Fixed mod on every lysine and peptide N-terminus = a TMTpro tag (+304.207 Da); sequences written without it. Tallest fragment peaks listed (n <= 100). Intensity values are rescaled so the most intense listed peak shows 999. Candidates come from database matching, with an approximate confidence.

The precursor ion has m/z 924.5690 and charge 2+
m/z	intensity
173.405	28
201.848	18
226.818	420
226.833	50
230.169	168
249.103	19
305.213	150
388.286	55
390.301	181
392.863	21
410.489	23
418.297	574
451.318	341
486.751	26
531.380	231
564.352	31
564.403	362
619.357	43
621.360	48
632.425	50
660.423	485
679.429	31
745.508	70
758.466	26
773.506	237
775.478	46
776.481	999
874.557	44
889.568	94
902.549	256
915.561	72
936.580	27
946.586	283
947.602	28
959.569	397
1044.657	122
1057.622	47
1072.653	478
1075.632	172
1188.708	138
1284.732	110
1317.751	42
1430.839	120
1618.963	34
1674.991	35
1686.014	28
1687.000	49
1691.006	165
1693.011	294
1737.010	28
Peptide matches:
- ILEIEGLPDLK: almost certain
Formula: C73[13C]14H148N14[15N]4O24
Calculated monoisotopic mass: 1847.1265 Da
Mass error: -1.6 ppm
Intensity explained: 78%
Observed mass: 1847.123 Da
Stretches of unproven order: none
Fragment assignments: y1 = 451.318, y2 = 564.403, y3 = 679.429, y4 = 776.481, y5 = 889.568, y6 = 946.586, y7 = 1075.632, y8 = 1188.708, y9 = 1317.751, y10 = 1430.839, b1 = 418.297, b2 = 531.380, b3 = 660.423, b4 = 773.506, b5 = 902.549, b6 = 959.569, b7 = 1072.653, b9 = 1284.732, y4-H2O = 758.466, y7-H2O = 1057.622, a1 = 390.301, a3 = 632.425, a4 = 745.508, a5 = 874.557, a7 = 1044.657, prec-H2O++ = 915.561, intact tag = 305.213

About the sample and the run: Enzyme used for proteolysis: trypsin. Which instrument? Orbitrap Fusion Lumos.